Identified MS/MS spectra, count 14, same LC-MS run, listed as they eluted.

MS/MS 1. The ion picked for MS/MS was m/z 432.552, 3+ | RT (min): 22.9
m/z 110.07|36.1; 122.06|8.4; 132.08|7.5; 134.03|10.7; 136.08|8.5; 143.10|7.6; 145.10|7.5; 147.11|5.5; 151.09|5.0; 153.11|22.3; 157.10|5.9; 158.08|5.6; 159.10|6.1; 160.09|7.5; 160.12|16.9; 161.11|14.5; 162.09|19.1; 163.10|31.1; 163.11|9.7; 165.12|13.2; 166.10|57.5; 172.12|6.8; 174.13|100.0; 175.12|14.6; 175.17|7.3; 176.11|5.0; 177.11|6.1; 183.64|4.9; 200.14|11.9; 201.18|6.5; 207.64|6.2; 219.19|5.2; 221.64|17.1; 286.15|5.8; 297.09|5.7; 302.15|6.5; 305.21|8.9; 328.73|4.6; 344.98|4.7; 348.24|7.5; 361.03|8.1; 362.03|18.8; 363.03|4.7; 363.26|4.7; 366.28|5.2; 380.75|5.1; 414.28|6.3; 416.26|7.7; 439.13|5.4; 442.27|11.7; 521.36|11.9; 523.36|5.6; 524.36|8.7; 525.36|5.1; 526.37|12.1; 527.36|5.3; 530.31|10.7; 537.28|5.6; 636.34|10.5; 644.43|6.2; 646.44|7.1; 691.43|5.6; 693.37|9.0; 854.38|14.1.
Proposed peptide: [+304.2054]-HC[+58.0055]YNIQR
Confidence: probable, 90%
Ions assigned: y1 175.12 | y3 416.26 | y4 530.31 | y5 693.37 | y6 854.38 | b1 442.27 | b1 2+ 221.64 | b2 2+ 302.15 | y2-NH3 286.15 | a1 414.28 | int C[+58.0055]YN 439.13 | imm(H) 110.07 | imm(Y) 136.08 | cleaved tag 305.21

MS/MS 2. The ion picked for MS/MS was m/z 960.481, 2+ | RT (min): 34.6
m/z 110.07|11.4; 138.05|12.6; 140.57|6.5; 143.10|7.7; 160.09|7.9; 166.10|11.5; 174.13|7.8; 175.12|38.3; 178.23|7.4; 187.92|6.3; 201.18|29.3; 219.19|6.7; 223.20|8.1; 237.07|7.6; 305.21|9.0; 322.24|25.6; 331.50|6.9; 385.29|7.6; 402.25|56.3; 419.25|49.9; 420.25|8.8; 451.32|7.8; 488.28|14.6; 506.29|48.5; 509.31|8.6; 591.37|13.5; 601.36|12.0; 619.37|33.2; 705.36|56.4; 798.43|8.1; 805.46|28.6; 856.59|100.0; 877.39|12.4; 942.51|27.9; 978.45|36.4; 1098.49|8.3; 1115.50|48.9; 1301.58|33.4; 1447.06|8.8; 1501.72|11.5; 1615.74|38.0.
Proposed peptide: [iTRAQ8plex]-NSLWHTGDTSDQVR
Confidence: confident, 99%
Ions assigned: y1 175.12 | y3 402.25 | y6 705.36 | y8 877.39 | y9 978.45 | y10 1115.50 | y11 1301.58 | y13 1501.72 | b1 419.25 | b2 506.29 | b3 619.37 | b4 805.46 | b5 942.51 | y10-NH3 1098.49 | b2-H2O 488.28 | b3-H2O 601.36 | a3 591.37 | imm(H) 110.07 | cleaved tag 305.21

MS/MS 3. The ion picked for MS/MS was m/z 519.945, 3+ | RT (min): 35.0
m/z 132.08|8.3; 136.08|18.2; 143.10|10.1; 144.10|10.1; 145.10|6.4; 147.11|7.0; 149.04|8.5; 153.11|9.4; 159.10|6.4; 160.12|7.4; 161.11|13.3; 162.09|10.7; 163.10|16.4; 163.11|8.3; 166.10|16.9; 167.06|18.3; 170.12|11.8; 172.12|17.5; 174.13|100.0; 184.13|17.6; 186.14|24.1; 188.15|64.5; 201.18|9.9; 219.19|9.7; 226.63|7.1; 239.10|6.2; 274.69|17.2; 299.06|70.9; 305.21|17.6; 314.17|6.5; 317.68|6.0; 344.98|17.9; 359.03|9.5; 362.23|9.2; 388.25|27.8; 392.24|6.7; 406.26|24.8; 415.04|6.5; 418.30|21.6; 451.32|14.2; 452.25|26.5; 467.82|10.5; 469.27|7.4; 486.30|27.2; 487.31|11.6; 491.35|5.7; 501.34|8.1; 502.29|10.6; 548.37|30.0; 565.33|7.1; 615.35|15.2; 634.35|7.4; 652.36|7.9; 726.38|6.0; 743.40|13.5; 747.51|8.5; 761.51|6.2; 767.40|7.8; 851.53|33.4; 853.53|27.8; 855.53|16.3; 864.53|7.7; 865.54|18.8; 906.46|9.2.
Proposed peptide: [iTRAQ8plex]-M[Oxidation]LSYQEPLRT
Confidence: probable, 90%
Ions assigned: y4 486.30 | y5 615.35 | y6 743.40 | y7 906.46 | b1 452.25 | b2 565.33 | b3 652.36 | y4-NH3 469.27 | y6-NH3 726.38 | b3-H2O 634.35 | imm(Y) 136.08 | cleaved tag 305.21

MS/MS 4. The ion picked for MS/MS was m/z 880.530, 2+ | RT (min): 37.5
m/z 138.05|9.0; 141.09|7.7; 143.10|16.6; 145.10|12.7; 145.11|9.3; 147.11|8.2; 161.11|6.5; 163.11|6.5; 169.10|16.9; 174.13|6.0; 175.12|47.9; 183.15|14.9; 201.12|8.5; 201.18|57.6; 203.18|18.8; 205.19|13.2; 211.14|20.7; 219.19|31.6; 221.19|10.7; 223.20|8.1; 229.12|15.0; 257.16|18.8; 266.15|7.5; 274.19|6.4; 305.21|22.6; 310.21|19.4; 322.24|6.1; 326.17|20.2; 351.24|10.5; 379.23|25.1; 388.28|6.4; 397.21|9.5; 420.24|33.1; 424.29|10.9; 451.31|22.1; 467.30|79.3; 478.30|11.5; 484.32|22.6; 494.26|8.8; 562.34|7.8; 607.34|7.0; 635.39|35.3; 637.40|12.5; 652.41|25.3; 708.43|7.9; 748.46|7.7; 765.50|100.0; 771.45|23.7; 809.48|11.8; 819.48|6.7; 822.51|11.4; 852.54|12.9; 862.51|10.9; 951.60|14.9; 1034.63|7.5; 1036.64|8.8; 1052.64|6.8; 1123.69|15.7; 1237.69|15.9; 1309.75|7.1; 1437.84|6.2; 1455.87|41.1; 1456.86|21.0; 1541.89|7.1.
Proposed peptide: [iTRAQ8plex]-DK[iTRAQ8plex]VTAADK[iTRAQ8plex]
Confidence: probable, 90%
Ions assigned: y1 451.31 | y4 708.43 | y5 809.48 | b1 420.24 | b2 852.54 | b3 951.60 | b4 1052.64 | b5 1123.69 | b5 2+ 562.34 | b7 1309.75 | b4-H2O 1034.63 | cleaved tag 305.21

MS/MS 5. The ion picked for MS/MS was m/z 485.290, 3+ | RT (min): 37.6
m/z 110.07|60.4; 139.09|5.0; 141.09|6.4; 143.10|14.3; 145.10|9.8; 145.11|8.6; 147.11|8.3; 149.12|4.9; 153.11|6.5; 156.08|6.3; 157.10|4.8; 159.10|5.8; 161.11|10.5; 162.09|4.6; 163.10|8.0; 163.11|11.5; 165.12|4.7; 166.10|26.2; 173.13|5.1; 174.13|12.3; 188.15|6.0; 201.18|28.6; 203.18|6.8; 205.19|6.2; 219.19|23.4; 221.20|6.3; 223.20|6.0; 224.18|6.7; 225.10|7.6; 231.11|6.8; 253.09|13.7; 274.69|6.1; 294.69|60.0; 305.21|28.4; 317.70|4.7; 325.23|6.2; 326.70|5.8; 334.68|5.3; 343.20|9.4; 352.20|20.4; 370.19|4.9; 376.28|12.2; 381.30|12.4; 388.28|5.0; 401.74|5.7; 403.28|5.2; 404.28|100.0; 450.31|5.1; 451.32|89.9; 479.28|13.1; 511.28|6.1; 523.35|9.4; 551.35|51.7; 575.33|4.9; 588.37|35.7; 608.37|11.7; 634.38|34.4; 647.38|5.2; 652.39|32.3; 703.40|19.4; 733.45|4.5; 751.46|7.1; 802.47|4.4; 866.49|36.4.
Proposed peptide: [iTRAQ8plex]-VFTVDHK[iTRAQ8plex]
Confidence: confident, 99%
Ions assigned: y1 451.32 | y2 588.37 | y2 2+ 294.69 | y3 703.40 | y3 2+ 352.20 | y4 802.47 | y4 2+ 401.74 | b1 404.28 | b2 551.35 | b3 652.39 | b4 751.46 | b5 866.49 | y3-H2O 2+ 343.20 | b3-H2O 634.38 | b4-H2O 733.45 | a1 376.28 | a2 523.35 | parent-H2O 3+ 479.28 | int DH-CO 225.10 | int DH 253.09 | imm(H) 110.07 | cleaved tag 305.21

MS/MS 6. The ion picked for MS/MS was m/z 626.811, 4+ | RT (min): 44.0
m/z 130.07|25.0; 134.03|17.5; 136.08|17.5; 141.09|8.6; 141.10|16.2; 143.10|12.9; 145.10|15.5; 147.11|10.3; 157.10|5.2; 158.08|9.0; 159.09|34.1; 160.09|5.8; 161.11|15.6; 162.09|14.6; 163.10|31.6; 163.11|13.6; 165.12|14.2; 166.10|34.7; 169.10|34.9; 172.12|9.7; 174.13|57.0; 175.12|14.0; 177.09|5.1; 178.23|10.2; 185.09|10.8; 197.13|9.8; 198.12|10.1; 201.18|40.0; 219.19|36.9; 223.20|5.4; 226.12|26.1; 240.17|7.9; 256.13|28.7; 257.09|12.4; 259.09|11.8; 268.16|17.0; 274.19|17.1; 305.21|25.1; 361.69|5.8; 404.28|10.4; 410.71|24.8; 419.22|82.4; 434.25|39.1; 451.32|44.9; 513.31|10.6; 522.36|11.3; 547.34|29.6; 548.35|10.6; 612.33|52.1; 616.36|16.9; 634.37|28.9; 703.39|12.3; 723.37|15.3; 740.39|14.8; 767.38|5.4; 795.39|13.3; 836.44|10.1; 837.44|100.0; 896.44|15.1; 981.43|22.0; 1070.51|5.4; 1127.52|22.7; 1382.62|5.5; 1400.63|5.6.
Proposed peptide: [+304.2054]-ELSC[+58.0055]TSSGWSPAVPQC[+58.0055]K[+304.2054]
Confidence: probable, 90%
Ions assigned: y1 451.32 | y2 612.33 | y3 740.39 | y4 837.44 | y4 2+ 419.22 | b1 434.25 | b2 547.34 | b3 634.37 | b4 795.39 | b5 896.44 | b8 1127.52 | b10 1400.63 | y3-NH3 723.37 | y4-NH3 2+ 410.71 | b3-H2O 616.36 | b10-H2O 1382.62 | a4 767.38 | int PA-CO 141.10 | int SP-CO 157.10 | int PA 169.10 | int SP 185.09 | int VP 197.13 | int PQ-CO 198.12 | int PQ 226.12 | int SPA 256.13 | int PAV 268.16 | imm(W) 159.09 | cleaved tag 305.21

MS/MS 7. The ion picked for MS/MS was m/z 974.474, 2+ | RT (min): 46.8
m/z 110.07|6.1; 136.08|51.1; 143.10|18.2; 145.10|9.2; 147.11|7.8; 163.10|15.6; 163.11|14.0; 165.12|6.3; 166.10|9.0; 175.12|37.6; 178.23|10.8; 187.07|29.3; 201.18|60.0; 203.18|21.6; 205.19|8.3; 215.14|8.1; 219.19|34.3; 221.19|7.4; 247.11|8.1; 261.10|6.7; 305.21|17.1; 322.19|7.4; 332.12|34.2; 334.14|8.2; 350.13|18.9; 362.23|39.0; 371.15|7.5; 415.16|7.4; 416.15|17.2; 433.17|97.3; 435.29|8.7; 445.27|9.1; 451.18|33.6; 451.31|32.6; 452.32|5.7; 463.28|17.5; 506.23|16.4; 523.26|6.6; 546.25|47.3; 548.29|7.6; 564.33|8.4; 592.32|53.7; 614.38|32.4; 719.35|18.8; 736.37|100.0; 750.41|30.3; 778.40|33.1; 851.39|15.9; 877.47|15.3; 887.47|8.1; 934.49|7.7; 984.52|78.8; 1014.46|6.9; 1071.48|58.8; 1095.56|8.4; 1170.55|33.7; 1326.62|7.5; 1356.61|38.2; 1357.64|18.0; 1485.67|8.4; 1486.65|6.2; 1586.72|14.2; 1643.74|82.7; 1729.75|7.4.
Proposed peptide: [iTRAQ8plex]-GTEWVGYDNVNSFR
Confidence: confident, 99%
Ions assigned: y1 175.12 | y2 322.19 | y4 523.26 | y6 736.37 | y7 851.39 | y8 1014.46 | y9 1071.48 | y10 1170.55 | y11 1356.61 | y12 1485.67 | y13 1586.72 | b1 362.23 | b2 463.28 | b3 592.32 | b4 778.40 | b5 877.47 | b6 934.49 | b9 1326.62 | y4-NH3 506.23 | y6-NH3 719.35 | b2-H2O 445.27 | a2 435.29 | a3 564.33 | a4 750.41 | imm(Y) 136.08

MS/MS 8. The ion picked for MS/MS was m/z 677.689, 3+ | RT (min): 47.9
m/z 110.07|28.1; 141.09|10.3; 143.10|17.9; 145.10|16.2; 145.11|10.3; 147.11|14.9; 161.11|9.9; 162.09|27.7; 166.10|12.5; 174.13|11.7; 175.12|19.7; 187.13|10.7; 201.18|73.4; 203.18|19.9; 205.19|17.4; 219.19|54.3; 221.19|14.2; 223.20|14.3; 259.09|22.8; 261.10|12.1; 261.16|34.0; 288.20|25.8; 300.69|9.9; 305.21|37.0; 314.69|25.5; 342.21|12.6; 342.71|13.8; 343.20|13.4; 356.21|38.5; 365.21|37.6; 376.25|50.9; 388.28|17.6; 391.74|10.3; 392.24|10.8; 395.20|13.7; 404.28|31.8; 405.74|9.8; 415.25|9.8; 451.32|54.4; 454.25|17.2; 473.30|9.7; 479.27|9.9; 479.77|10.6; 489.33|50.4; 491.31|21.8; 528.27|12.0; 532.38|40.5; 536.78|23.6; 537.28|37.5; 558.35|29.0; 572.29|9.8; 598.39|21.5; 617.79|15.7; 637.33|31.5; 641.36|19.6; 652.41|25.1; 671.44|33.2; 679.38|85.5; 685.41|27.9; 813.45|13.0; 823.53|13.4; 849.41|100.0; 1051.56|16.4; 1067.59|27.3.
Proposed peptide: [+304.2054]-VSHTVEDC[+58.0055]LSFK[+304.2054]
Confidence: probable, 90%
Ions assigned: y1 451.32 | y2 598.39 | y3 685.41 | b1 404.28 | b2 491.31 | b3 2+ 314.69 | b4 2+ 365.21 | b6 2+ 479.27 | b7 2+ 536.78 | b2-H2O 473.30 | b4-H2O 2+ 356.21 | b5-H2O 2+ 405.74 | imm(H) 110.07 | cleaved tag 305.21 | b6 2+ 13C 479.77

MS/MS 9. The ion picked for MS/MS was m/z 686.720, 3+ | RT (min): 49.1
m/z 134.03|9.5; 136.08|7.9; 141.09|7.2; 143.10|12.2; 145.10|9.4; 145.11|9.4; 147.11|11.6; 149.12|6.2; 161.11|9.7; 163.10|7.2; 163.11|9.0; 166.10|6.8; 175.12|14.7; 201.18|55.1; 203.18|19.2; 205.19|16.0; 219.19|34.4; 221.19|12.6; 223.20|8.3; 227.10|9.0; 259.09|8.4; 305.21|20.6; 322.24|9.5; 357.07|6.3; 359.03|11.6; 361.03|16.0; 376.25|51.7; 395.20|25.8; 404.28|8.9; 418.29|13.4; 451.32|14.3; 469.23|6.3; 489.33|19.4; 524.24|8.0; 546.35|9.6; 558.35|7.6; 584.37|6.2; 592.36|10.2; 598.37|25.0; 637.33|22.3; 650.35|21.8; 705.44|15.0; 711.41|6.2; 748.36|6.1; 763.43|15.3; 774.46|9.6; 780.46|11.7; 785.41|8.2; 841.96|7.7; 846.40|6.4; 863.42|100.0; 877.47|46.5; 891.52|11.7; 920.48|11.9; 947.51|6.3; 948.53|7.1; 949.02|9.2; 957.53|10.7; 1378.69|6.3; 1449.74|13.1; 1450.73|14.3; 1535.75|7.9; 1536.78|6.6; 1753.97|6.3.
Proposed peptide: [+304.2054]-ALC[+58.0055]LK[+304.2054]PEIEYGR
Confidence: probable, 90%
Ions assigned: y1 175.12 | y3 395.20 | y4 524.24 | y5 637.33 | y7 863.42 | y10 2+ 785.41 | y11 2+ 841.96 | b1 376.25 | b2 489.33 | b3 650.35 | b4 763.43 | b5 2+ 598.37 | b7 2+ 711.41 | y6-H2O 748.36 | y7-NH3 846.40 | int PEIE 469.23 | imm(Y) 136.08 | cleaved tag 305.21

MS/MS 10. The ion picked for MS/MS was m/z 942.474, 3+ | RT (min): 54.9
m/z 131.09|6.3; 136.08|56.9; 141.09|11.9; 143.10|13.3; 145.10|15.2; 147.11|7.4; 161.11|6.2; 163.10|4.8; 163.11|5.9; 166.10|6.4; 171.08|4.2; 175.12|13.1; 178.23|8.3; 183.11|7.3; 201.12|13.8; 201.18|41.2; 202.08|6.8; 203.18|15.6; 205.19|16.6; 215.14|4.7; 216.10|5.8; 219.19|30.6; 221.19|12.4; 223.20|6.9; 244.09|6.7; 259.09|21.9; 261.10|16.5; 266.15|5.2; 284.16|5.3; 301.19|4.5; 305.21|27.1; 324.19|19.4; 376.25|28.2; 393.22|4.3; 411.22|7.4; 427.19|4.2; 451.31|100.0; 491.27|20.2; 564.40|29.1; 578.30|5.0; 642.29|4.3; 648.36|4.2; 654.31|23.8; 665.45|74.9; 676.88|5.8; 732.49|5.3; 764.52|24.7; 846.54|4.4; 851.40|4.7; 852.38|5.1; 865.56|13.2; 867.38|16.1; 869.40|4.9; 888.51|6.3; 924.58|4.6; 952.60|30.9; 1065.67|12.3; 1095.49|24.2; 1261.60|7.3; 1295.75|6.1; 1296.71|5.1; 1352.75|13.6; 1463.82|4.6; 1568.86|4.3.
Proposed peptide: [+304.2054]-ADSC[+58.0055]QLDYSQGPC[+58.0055]LGLFK[+304.2054]R
Confidence: probable, 90%
Ions assigned: y1 175.12 | y5 924.58 | y8 1295.75 | y8 2+ 648.36 | y9 1352.75 | y9 2+ 676.88 | b1 376.25 | b2 491.27 | b3 578.30 | b5 867.38 | b7 1095.49 | y10-NH3 1463.82 | imm(Y) 136.08 | cleaved tag 305.21

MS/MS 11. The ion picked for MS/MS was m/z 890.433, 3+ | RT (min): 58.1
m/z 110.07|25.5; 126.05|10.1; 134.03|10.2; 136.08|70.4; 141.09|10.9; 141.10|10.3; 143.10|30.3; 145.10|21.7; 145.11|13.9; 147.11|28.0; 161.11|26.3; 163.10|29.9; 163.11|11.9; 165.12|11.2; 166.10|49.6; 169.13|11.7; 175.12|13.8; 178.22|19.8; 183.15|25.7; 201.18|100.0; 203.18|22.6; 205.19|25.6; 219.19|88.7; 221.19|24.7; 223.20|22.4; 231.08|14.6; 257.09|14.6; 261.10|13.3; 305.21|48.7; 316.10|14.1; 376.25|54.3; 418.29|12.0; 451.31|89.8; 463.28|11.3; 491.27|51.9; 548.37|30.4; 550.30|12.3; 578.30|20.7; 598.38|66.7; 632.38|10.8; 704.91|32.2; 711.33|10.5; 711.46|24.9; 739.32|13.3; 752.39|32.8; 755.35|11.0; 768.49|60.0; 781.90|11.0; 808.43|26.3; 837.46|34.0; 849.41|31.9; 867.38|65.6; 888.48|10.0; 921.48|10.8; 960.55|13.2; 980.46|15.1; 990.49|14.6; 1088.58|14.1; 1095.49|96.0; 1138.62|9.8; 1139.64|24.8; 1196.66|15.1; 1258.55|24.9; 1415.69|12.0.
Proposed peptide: [+304.2054]-ADSC[+58.0055]QLDYSQGPC[+58.0055]LGLFK[+304.2054]
Confidence: probable, 90%
Ions assigned: y1 451.31 | y2 598.38 | y3 711.46 | y4 768.49 | y7 1139.64 | y8 1196.66 | b1 376.25 | b2 491.27 | b3 578.30 | b4 739.32 | b5 867.38 | b6 980.46 | b7 1095.49 | b8 1258.55 | a2 463.28 | a3 550.30 | int GPC[+58.0055] 316.10 | imm(Y) 136.08 | cleaved tag 305.21

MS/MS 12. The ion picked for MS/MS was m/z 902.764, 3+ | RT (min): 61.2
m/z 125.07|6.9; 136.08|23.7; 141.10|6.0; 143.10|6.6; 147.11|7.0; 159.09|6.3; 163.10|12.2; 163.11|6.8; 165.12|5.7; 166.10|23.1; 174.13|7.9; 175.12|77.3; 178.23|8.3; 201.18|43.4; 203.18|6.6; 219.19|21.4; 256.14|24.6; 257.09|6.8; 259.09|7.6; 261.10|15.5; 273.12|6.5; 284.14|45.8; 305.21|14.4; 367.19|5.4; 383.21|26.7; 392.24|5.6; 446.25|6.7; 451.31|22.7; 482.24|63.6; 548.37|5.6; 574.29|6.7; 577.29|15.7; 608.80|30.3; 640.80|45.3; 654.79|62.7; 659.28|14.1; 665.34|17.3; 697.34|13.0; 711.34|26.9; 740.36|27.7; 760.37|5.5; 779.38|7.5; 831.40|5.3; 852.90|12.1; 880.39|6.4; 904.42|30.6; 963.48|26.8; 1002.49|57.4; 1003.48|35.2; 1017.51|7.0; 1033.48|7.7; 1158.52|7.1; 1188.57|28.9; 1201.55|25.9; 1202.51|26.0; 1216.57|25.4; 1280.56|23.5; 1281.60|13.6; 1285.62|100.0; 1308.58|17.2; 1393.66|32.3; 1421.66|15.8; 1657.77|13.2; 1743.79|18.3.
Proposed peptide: [+304.2054]-SGAGRDDSPC[+58.0055]IPWVYYSTVDR
Confidence: probable, 90%
Ions assigned: y1 175.12 | y5 577.29 | y6 740.36 | y8 1002.49 | y9 1188.57 | y10 1285.62 | y14 1743.79 | b1 392.24 | b7 963.48 | b7 2+ 482.24 | b9 2+ 574.29 | b10 1308.58 | b10 2+ 654.79 | b11 1421.66 | b11 2+ 711.34 | b13 2+ 852.90 | y2-NH3 273.12 | b8-NH3 1033.48 | a11 1393.66 | int PW-CO 256.14 | int PW 284.14 | int PWV 383.21 | imm(Y) 136.08 | imm(W) 159.09

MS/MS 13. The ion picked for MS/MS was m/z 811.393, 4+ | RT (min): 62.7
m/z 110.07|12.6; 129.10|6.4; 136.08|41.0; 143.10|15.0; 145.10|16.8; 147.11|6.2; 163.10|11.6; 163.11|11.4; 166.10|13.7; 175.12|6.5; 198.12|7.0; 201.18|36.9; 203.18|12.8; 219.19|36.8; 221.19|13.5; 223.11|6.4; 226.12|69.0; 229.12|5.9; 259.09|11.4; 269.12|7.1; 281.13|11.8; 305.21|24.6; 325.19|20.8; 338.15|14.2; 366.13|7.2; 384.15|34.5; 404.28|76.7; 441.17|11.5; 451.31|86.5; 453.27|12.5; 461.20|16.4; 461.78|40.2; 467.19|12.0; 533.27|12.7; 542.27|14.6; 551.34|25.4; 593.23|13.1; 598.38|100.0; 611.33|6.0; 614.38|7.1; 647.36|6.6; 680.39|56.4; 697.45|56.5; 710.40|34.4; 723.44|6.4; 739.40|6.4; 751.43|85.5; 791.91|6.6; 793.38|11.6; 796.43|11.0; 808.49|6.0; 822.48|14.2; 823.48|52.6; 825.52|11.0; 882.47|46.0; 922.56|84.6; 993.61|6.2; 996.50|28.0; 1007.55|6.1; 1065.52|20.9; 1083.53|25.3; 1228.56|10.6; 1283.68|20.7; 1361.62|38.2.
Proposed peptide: [+304.2054]-VFEAMNSYDLGC[+58.0055]GP[+15.9949]GGGDTAPQVFK[+304.2054]
Confidence: probable, 90%
Ions assigned: y1 451.31 | y2 598.38 | y3 697.45 | y4 825.52 | y5 922.56 | y5 2+ 461.78 | y6 993.61 | b1 404.28 | b2 551.34 | b3 680.39 | b4 751.43 | b5 882.47 | b6 996.50 | b7 1083.53 | b9 1361.62 | y4-NH3 808.49 | y5-NH3 2+ 453.27 | b7-H2O 1065.52 | a4 723.44 | int PQ-CO 198.12 | int PQ 226.12 | int PQV 325.19 | int SYD 366.13 | imm(Y) 136.08

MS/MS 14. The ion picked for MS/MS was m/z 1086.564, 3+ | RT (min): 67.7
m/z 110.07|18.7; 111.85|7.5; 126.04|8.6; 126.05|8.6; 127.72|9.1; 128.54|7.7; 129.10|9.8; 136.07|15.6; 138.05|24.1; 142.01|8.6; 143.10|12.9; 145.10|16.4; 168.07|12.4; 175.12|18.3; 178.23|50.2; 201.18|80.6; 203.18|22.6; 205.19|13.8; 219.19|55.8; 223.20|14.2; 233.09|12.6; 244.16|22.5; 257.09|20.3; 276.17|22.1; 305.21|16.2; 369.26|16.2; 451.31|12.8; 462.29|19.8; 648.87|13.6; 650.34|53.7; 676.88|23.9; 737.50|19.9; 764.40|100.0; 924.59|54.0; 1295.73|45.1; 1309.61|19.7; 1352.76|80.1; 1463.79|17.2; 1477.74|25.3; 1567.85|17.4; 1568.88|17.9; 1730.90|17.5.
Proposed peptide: [+304.2054]-K[+304.2054]ADSC[+58.0055]QLDYSQGPC[+58.0055]LGLFK[+304.2054]R
Confidence: probable, 90%
Ions assigned: y1 175.12 | y5 924.59 | y8 1295.73 | y9 1352.76 | y9 2+ 676.88 | y11 1567.85 | y12 1730.90 | b1 737.50 | b1 2+ 369.26 | b3 2+ 462.29 | b6 2+ 650.34 | b8 2+ 764.40 | y10-NH3 1463.79 | imm(Y) 136.07 | cleaved tag 305.21

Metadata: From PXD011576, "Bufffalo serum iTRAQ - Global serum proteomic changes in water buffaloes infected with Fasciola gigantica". Taxonomy: Bos taurus. Conditions of this sample: material: serum; extract: abundant protein depletion (ProteoMiner), tryptic peptides. The protein sample was treated with trypsin for digestion. The mass spectrometer used was LTQ Orbitrap, with HCD as the fragmentation method.